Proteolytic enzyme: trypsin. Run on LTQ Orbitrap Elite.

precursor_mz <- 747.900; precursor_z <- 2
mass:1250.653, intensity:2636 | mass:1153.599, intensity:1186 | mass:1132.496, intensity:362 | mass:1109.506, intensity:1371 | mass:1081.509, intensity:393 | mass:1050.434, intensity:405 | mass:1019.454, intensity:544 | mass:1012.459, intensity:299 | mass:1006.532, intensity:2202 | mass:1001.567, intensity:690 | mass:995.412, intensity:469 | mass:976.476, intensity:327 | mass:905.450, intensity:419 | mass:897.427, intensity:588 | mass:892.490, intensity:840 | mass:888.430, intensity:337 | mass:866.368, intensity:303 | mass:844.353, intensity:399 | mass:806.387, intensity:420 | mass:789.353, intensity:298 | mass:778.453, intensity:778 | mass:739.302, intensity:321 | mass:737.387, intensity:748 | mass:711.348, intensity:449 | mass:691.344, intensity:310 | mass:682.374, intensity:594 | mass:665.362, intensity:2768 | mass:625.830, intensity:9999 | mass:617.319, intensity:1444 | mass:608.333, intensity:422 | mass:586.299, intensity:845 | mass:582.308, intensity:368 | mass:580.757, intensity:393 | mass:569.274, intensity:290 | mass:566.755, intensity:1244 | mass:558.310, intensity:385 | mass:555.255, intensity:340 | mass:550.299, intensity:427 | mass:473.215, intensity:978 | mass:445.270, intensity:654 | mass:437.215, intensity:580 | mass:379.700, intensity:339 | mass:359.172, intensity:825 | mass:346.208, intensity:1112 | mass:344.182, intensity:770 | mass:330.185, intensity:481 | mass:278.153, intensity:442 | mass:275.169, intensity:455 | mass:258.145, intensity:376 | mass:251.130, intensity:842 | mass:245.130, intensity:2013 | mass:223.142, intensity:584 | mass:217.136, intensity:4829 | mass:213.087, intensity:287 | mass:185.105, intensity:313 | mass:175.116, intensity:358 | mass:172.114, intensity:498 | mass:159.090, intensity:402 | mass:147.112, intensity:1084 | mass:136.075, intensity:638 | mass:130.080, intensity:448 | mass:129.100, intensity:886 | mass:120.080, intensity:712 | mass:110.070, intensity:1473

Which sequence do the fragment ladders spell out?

The neutral mass of the precursor (m/z 747.900, 2+) is 1493.785 Da.

y ladder, starting at 19.018 for water plus a proton, read from the C-terminus:
y1 147.112: +128.094 = K
y2 275.169: +128.057 = Q
y3 346.208: +71.039 = A
y5 608.333: +262.125 = perhaps V + Y (order unknown)
y6 665.362: +57.029 = G
y7 778.453: +113.091 = L/I
y8 892.490: +114.037 = N
y9 1006.532: +114.042 = N
y10 1153.599: +147.067 = F
y11 1250.653: +97.054 = P
Beyond the last y ion, up to the whole peptide (MH+): 244.14 = perhaps F + P, or L/I + M (order unknown)

Sequence with mass gaps: <244.14>PFNNLG<262.125>AQK. Each L may be isoleucine.

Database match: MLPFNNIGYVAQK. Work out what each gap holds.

244.14: ML, 244.125 by calculation
262.125: YV, 262.132 by calculation
Calculated mass 1493.770 Da; observed 1493.785 Da.

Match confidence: 90%
Annotation: y11 2+ = 625.830, a2 = 217.136, y6 = 665.362, y11 = 1250.653, y9 = 1006.532, b2 = 245.130, y11-NH3 2+ = 617.319, y10 = 1153.599, y3 = 346.208, y1 = 147.112, int(PFNN) = 473.215, int(PFNNI) = 586.299, y8 = 892.490, int(PFN) = 359.172, y7 = 778.453, imm F = 120.080, imm Y = 136.075, y12 2+ = 682.374, y2 = 275.169, y5 = 608.333, y2-NH3 = 258.145